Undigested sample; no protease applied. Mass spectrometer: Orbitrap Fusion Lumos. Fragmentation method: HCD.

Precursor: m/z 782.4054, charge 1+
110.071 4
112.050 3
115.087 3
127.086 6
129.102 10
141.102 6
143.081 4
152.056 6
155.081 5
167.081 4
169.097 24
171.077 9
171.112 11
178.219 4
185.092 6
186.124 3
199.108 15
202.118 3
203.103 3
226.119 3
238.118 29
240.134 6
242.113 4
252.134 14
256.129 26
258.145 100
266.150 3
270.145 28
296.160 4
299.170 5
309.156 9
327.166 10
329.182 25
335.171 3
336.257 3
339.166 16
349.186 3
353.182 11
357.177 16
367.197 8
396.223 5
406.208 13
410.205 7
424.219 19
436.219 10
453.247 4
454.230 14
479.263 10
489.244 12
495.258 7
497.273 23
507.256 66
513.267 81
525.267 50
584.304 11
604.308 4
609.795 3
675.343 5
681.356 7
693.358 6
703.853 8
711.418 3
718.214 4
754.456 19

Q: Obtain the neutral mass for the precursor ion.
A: Applying (m/z − 1.00728) × 1 yields 781.398 Da.

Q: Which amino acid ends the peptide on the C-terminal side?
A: Alanine, written A.

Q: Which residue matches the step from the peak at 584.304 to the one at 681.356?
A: With a residue mass of 97.053, proline (P) matches the gap of 97.052.

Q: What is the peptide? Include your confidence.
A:
1. TPAPSAPAA: 99%

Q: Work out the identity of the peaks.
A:
141.102 → internal PA-CO
143.081 → y2-H2O
167.081 → internal PS-H2O
169.097 → internal PA
171.112 → a2
185.092 → internal PS
199.108 → b2
238.118 → internal APS-H2O
240.134 → y3-H2O
256.129 → internal APS
258.145 → y3
266.150 → internal PAP
270.145 → b3
327.166 → internal APSA
329.182 → y4
349.186 → b4-H2O
353.182 → internal PAPS
367.197 → b4
424.219 → internal PAPSA
436.219 → b5-H2O
454.230 → b5
495.258 → y6-H2O
497.273 → a6
507.256 → b6-H2O
513.267 → y6
525.267 → b6
584.304 → y7
604.308 → b7-H2O
675.343 → b8-H2O
681.356 → y8
693.358 → b8

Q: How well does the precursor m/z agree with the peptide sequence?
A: The m/z should be 782.4043 in theory, so the error is +1.4 ppm.